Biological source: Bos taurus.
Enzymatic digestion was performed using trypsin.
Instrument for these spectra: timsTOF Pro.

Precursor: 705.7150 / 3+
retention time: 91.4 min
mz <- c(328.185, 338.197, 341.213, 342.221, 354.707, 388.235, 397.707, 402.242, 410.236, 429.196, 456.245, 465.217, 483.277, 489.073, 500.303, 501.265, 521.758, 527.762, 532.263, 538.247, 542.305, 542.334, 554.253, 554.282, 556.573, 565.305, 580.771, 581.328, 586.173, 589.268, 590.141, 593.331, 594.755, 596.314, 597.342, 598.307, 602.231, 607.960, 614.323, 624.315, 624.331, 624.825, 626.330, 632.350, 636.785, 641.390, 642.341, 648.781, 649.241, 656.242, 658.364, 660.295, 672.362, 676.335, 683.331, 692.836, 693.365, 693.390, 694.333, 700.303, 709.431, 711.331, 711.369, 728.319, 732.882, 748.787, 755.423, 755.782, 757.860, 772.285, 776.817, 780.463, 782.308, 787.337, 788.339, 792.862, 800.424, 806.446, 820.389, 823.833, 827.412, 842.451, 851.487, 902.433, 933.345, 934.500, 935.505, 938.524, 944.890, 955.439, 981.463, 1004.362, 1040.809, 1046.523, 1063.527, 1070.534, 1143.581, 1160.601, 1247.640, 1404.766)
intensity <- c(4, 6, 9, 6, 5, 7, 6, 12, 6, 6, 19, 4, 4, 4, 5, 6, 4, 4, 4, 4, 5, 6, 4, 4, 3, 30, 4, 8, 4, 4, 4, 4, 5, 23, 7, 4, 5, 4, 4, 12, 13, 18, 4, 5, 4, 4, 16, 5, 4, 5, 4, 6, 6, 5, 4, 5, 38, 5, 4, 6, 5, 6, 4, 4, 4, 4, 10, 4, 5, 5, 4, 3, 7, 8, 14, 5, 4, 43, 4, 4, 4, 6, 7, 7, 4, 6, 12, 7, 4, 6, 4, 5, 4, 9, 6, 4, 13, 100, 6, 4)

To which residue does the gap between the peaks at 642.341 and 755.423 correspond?
Observed 113.082, residue mass 113.084, matched to leucine or isoleucine (L/I).

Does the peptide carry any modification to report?
No modifications to list.

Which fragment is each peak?
402.242: y3, 565.305: y4, 693.365: y5, 806.446: y6, 934.500: y7, 1063.527: y8, 1160.601: y9, 1247.640: y10, 624.315: y10++, 341.213: b3, 456.245: b4, 642.341: b6, 755.423: b7, 676.335: y5-NH3, 1046.523: y8-NH3, 1143.581: y9-NH3, 935.505: y16-H2O++, 624.331: b6-H2O, 851.487: b8-NH3, 938.524: b9-NH3, 1404.766: b13-H2O, 328.185: int IDV

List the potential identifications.
NLIDVSLLSPEQLQYLNR
Assignment confidence: high, 99%

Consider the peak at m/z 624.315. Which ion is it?
m/z 624.315 = y10++; the last 10 residues (SPEQLQYLNR), charge 2+.

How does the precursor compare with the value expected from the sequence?
The m/z should be 705.7197 in theory, so the error is -6.6 ppm.

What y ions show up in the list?
y3, y4, y5, y6, y7, y8, y9 and y10.

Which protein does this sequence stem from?
Xaa-Pro aminopeptidase 2 (XPNPEP2, E1B735), residues 598 to 615.